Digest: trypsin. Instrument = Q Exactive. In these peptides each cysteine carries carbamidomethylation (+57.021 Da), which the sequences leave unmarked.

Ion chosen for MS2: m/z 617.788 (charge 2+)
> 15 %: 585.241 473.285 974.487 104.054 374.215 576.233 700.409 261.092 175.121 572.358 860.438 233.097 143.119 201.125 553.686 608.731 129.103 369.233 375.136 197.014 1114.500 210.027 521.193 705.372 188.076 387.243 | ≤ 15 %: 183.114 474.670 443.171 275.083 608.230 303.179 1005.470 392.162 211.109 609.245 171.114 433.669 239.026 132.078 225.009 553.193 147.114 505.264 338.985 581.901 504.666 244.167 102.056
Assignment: MENCQVVAQR 99%
Modifications: only the fixed ones | Formula: C48H83N17O17S2 | Explained intensity: 55% | Bonds covered: 8 of 9 | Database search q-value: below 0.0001
Fragment ions: 102.056 = E immonium, 104.054 = M immonium, 143.119 = int(VA-CO), 171.114 = int(VA), 175.121 = y1, 233.097 = a2, 261.092 = b2, 275.083 = int(NC), 303.179 = y2, 374.215 = y3, 375.136 = b3, 473.285 = y4, 572.358 = y5, 700.409 = y6, 860.438 = y7, 974.487 = y8